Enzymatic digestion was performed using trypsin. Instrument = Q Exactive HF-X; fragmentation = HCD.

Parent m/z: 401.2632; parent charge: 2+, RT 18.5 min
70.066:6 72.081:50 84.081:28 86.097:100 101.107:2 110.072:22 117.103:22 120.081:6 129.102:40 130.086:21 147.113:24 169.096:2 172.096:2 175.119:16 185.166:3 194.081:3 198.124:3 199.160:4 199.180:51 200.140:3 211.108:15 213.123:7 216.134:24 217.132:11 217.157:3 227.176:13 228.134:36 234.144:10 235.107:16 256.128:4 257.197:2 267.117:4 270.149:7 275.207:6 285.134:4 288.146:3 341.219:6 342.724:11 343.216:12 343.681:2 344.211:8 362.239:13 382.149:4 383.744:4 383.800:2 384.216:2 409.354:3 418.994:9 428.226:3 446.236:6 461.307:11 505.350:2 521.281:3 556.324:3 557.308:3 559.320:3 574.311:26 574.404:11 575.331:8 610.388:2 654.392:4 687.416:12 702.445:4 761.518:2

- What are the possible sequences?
  VQIVSKK
Posterior probability: 99%

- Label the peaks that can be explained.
  Imm-V	72.081
Imm-K-NH3	84.081
Imm-L/I	86.097
Imm-K	101.107
y1-H2O	129.102
y1-NH3	130.086
y1	147.113
int. SK-H2O	198.124
a2	200.140
b2-NH3	211.108
int. SK	216.134
b2	228.134
y2-H2O	257.197
y2	275.207
b3	341.219
y6-H2O(2+)	342.724
y6-NH3(2+)	343.216
y3	362.239
y4	461.307
y6	702.445

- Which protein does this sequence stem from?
  Microtubule-associated protein 4 (Map4, P27546), residues 965 to 971.

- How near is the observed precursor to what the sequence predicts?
  Calculated m/z 401.2633 implies an error of -0.2 ppm.

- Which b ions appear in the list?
  b2 and b3.